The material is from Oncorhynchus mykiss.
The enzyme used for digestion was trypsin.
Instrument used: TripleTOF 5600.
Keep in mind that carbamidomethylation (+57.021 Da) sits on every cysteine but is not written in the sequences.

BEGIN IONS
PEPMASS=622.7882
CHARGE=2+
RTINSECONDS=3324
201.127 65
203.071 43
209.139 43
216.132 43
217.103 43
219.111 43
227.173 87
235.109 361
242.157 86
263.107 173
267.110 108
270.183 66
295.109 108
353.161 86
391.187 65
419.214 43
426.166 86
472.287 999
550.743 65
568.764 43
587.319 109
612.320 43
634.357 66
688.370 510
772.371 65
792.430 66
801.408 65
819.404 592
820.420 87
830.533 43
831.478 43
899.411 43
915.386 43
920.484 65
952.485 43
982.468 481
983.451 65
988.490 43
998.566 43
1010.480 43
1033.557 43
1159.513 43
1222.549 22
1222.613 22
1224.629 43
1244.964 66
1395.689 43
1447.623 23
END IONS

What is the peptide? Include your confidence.
* DFYMTDPISR: high, 99%

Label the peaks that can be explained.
[(235.109, "a2"), (263.107, "b2"), (295.109, "internal-YM"), (426.166, "b3"), (472.287, "y4"), (587.319, "y5"), (688.370, "y6"), (801.408, "y7-H2O"), (819.404, "y7"), (982.468, "y8")]

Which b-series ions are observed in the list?
b2 and b3.